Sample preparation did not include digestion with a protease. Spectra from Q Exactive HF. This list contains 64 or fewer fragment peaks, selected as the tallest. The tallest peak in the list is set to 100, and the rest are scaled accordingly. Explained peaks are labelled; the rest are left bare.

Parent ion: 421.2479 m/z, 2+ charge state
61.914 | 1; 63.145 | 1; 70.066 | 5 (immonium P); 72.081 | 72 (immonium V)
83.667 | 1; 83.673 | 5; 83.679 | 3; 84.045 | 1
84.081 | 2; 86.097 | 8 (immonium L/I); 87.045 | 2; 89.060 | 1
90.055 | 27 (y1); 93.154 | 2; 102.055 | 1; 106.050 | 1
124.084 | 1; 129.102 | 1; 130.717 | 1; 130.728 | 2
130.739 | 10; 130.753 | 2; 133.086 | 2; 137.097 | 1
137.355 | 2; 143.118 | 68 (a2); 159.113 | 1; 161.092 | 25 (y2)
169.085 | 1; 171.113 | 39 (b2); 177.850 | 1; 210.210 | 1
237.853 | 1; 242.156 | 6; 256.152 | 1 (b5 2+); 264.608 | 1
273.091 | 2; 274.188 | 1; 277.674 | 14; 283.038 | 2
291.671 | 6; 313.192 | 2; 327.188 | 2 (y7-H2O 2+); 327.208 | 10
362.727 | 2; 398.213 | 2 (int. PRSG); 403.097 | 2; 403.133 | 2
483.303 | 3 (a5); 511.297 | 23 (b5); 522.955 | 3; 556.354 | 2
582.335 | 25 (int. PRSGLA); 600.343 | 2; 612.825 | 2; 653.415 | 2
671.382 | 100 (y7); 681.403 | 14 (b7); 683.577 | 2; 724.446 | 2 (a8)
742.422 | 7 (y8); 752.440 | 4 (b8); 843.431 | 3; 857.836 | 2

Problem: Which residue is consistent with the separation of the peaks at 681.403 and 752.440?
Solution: They sit 71.037 apart, and that matches alanine (A) (residue mass 71.037).

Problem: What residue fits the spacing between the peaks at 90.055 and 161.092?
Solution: Peak-to-peak difference 71.037; matches alanine (A), residue mass 71.037.

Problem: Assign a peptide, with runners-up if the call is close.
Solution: VAPRSGLAA
Reliability: 98%
Lower-ranked matches: none

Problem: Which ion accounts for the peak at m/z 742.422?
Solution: Peak m/z 742.422 -> y8: the last 8 residues (APRSGLAA), charge 1+.

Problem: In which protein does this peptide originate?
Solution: Deoxyuridine 5'-triphosphate nucleotidohydrolase, mitochondrial (DUT, P33316), residues 170 to 178.